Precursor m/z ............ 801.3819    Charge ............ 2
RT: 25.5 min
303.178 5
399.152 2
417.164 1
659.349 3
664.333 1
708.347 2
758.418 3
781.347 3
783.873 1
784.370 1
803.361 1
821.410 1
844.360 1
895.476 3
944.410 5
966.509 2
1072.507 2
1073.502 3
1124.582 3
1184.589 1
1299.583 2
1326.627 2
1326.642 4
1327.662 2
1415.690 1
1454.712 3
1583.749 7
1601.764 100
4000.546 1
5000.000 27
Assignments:
- y2 +QR, 303.178
- y5 +QID, 659.349
- y6 +V, 758.418
- y7 +H, 895.476
- y8 +A, 966.509
- y10 +GT, 1124.582
- y12 +SD, 1326.642
- y13 +Q, 1454.712
- b8, 844.360
- precursor, 1601.764
First choice: FQSDGTAHVQIDQR - strong
Modified residues: none
Elemental formula: C67H104N22O24
Mass error: -6.3 ppm
Backbone bonds with an ion: 8 of 13
Stretches of unproven order: S3-D4, G5-T6, Q10-D12, Q13-R14

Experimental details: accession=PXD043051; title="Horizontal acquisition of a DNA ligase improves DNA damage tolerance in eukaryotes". Taxonomy: Adineta vaga. The sample: material: whole animal soluble protein extract. Digested with trypsin. The measurements were made on timsTOF Pro.